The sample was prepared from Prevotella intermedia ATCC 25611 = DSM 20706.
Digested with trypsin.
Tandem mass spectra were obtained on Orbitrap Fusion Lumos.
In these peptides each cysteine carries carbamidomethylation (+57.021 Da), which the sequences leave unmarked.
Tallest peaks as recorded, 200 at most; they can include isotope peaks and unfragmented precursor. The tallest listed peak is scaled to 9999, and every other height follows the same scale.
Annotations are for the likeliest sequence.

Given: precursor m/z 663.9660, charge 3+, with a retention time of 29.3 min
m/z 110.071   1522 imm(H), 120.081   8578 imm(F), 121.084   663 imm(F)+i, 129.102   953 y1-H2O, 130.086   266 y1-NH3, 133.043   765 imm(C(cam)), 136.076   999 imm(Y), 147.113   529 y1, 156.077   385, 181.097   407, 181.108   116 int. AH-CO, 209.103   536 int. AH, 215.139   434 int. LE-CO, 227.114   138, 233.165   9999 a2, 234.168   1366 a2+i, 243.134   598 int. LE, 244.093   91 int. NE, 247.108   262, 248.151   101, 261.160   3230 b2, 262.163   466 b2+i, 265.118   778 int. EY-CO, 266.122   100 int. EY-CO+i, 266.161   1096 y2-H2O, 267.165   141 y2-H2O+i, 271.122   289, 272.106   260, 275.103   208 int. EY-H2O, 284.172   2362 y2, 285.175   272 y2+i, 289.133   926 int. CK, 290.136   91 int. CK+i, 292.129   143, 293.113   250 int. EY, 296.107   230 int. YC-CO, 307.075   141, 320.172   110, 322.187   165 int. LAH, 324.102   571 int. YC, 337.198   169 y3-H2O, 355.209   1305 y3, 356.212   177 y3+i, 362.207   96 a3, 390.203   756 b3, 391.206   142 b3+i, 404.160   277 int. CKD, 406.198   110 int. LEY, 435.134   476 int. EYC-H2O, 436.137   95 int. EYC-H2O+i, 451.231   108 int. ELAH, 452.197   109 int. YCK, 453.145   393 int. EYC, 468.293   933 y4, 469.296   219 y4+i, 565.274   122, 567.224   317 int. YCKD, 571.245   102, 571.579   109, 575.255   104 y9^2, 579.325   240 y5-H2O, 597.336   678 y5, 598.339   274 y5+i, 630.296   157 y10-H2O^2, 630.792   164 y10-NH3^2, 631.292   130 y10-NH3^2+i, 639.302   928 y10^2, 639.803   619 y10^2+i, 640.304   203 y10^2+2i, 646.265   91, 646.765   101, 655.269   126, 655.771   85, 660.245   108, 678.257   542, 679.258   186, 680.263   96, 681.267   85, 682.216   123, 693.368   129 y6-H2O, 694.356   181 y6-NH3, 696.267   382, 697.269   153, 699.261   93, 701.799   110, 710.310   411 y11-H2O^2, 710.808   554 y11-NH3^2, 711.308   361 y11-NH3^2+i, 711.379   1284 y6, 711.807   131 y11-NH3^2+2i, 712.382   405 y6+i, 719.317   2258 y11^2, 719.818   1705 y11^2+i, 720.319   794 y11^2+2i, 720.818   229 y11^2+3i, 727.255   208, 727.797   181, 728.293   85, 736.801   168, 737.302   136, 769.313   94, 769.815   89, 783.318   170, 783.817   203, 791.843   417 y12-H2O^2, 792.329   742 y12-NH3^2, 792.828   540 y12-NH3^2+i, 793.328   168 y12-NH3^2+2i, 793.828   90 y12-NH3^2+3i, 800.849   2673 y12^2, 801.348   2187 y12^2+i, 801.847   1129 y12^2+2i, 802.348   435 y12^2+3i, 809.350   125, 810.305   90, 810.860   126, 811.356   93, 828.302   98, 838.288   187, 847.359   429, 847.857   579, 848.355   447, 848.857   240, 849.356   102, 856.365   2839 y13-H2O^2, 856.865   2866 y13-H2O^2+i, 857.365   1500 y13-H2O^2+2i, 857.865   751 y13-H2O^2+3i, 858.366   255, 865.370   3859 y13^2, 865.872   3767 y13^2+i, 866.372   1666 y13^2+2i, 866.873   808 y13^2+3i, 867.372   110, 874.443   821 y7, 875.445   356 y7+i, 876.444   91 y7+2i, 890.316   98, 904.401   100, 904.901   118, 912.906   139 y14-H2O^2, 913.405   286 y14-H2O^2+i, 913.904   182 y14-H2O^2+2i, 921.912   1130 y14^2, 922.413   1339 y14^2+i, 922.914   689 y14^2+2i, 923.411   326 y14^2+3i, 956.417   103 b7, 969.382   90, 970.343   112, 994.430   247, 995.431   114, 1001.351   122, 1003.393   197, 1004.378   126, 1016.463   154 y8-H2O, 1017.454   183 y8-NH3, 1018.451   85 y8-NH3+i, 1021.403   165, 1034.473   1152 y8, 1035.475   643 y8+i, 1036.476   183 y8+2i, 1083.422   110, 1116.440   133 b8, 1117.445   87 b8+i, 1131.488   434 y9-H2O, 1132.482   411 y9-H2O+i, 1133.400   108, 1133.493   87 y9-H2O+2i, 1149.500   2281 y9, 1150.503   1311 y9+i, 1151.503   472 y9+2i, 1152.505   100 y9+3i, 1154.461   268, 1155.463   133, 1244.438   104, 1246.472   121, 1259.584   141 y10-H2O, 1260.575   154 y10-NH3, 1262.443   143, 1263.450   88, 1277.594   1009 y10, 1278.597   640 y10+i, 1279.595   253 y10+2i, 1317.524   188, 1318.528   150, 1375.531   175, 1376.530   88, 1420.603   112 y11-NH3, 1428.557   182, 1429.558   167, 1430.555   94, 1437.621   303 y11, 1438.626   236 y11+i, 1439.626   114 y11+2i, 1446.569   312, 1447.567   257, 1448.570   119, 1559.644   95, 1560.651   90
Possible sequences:
1. FLEYCKDCYNELAHK [99%]
Elemental formula: C88H128N22O27S2 | Theoretical neutral mass: 1988.8761 Da | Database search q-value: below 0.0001 | Protein's organism: Prevotella intermedia | Observed mass: 1988.876 Da | Order not shown by the fragments: none